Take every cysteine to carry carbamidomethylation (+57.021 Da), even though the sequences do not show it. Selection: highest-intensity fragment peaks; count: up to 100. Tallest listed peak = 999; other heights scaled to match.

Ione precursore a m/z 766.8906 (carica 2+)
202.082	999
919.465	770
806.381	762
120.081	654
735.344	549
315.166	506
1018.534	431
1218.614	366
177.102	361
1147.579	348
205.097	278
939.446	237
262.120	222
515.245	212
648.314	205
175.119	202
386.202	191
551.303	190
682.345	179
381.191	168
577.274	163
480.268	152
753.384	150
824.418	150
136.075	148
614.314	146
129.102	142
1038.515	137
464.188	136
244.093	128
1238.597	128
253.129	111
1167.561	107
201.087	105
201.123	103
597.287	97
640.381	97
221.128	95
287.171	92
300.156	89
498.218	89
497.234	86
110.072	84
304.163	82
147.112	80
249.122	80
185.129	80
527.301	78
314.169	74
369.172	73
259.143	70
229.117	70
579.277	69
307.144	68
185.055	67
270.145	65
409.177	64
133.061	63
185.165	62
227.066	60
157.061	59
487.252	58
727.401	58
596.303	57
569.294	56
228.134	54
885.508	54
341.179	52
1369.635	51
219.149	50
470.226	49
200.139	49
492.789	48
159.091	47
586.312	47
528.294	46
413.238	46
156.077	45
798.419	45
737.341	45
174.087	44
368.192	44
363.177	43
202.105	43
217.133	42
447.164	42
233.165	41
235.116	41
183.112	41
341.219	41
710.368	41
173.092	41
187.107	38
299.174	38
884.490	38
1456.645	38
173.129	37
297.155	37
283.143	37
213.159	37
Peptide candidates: {"SNIAEVLASALCER": "very strong, 99%"}
Precursor error: +0.1 ppm
Share of listed intensity explained: 57%
Bonds covered: 12 of 13
Protein match: Uncharacterized protein (Esi_0013_0050, D8LE73)
Protein's organism: Ectocarpus siliculosus
Stretches of unproven order: S1-N2
Interpreted peaks: 175.119 y1, 304.163 y2, 464.188 y3, 577.274 y4, 648.314 y5, 735.344 y6, 806.381 y7, 919.465 y8, 1018.534 y9, 1147.579 y10, 1218.614 y11, 202.082 b2, 315.166 b3, 386.202 b4, 515.245 b5, 614.314 b6, 727.401 b7, 447.164 y3-NH3, 185.055 b2-NH3, 297.155 b3-H2O, 368.192 b4-H2O, 369.172 b4-NH3, 497.234 b5-H2O, 498.218 b5-NH3, 596.303 b6-H2O, 597.287 b6-NH3, 710.368 b7-NH3, 174.087 a2, 287.171 a3, 487.252 a5, 173.092 internal AE-CO, 185.129 internal IA, 185.165 internal VL-CO, 200.139 internal NI-CO, 201.087 internal AE, 201.123 internal EV-CO, 213.159 internal VL, 228.134 internal NI, 229.117 internal EV, 300.156 internal AEV, 314.169 internal IAE, 413.238 internal IAEV

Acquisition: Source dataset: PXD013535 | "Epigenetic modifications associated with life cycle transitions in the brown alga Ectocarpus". Sample source (organism): Ectocarpus siliculosus. Sample conditions: strain: Ec32; material: histones from isolated nuclei; extract: acid-extracted histones, SDS-PAGE gel band, protease digest. The sample was digested using trypsin. Instrument and fragmentation method: Q Exactive HF-X, HCD.